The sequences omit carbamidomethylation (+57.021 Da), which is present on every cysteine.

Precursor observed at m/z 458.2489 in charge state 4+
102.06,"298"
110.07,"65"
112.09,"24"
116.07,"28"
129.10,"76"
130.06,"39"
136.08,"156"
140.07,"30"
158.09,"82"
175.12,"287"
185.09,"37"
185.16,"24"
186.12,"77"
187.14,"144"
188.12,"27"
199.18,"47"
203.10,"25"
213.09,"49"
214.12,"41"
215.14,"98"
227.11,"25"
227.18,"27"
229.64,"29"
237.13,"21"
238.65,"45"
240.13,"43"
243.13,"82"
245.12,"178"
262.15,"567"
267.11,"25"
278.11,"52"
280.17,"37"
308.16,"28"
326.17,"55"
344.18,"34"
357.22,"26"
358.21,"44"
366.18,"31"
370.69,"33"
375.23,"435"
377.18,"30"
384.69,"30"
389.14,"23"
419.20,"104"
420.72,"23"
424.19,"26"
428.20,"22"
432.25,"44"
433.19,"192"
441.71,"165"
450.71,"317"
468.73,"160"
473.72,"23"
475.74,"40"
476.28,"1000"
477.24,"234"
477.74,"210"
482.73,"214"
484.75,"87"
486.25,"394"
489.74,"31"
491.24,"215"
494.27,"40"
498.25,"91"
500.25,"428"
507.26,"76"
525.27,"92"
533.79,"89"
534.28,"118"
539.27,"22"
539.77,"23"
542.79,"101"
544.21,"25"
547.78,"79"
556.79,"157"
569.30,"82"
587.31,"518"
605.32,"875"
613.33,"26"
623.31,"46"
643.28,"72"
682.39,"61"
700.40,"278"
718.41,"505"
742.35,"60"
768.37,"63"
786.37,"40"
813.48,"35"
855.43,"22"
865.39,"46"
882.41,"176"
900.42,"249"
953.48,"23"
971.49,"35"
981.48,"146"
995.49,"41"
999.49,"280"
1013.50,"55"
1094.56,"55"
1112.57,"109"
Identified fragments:
- 175.12: y1
- 262.15: y2
- 375.23: y3
- 188.12: y3^2
- 476.28: y4
- 238.65: y4^2
- 605.32: y5
- 718.41: y6
- 494.27: b4
- 623.31: b5
- 786.37: b6
- 900.42: b7
- 450.71: b7^2
- 999.49: b8
- 500.25: b8^2
- 1112.57: b9
- 556.79: b9^2
- 613.33: b10^2
- 158.09: y1-17
- 245.12: y2-17
- 357.22: y3-18
- 358.21: y3-17
- 229.64: y4-18^2
- 587.31: y5-18
- 700.40: y6-18
- 813.48: y7-18
- 240.13: b2-18
- 477.24: b4-17
- 768.37: b6-18
- 384.69: b6-18^2
- 882.41: b7-18
- 441.71: b7-18^2
- 981.48: b8-18
- 491.24: b8-18^2
- 1094.56: b9-18
- 547.78: b9-18^2
- 102.06: a1
- 971.49: a8
- 186.12: NV-28 internal
- 187.14: TL-28 internal
- 199.18: LL-28 internal
- 214.12: NV internal
- 215.14: TL internal
- 227.18: LL internal
- 237.13: VH internal
- 243.13: LE internal
- 267.11: HE internal
- 278.11: YN internal
- 326.17: LET-18 internal
- 344.18: LET internal
- 366.18: VHE internal
- 377.18: YNV internal
- 544.21: HEYN internal
- 110.07: imm H
- 112.09: imm R-17
- 136.08: imm Y
Top hit: EKVHEYNVLLETLSR
Match confidence: secure
Mods: none; Calculated monoisotopic mass: 1828.9683 Da; Precursor mass error: -1.0 ppm; Bond coverage: 11 of 14; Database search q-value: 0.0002; Protein match: Alpha-2-macroglobulin receptor-associated protein (LRPAP1, P30533); Taxon: Homo sapiens; Order taken from the database: E1-H4

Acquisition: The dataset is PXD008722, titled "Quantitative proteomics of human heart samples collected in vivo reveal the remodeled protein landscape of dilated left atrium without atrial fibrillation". Sample from Homo sapiens. Conditions of this sample: material: right atrium biopsy; clinical group: mitral valve regurgitation; fraction: 11. The enzyme used for digestion was trypsin. Spectra from Q Exactive, fragmentation method HCD.